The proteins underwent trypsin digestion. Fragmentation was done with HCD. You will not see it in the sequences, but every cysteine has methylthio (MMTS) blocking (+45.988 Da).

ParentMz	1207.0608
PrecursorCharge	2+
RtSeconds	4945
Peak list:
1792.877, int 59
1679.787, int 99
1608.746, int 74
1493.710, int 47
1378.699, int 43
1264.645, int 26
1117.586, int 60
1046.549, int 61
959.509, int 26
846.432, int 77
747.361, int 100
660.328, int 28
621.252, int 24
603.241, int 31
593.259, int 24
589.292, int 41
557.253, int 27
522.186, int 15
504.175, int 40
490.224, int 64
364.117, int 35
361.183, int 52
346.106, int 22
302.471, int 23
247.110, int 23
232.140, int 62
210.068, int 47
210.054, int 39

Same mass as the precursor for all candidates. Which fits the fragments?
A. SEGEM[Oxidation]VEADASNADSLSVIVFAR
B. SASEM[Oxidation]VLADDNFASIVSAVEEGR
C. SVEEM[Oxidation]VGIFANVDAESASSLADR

Choice B, SASEM[Oxidation]VLADDNFASIVSAVEEGR.

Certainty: near certain, 99%
Peak labels: 747.361: y7, 1679.787: y16, 846.432: y8, 1608.746: y15, 490.224: y4, 232.140: y2, 1046.549: y10, 1117.586: y11, 1792.877: y17, 361.183: y3, 1493.710: y14, 1378.699: y13, 589.292: y5, 504.175: b5-H2O, 364.117: SEM[Oxidation] internal, 603.241: b6-H2O, 660.328: y6, 557.253: b6-CH4SO, 959.509: y9, 1264.645: y12, 593.259: a6, 621.252: b6, 247.110: M[Oxidation]V internal, 346.106: SEM[Oxidation]-H2O internal, 522.186: b5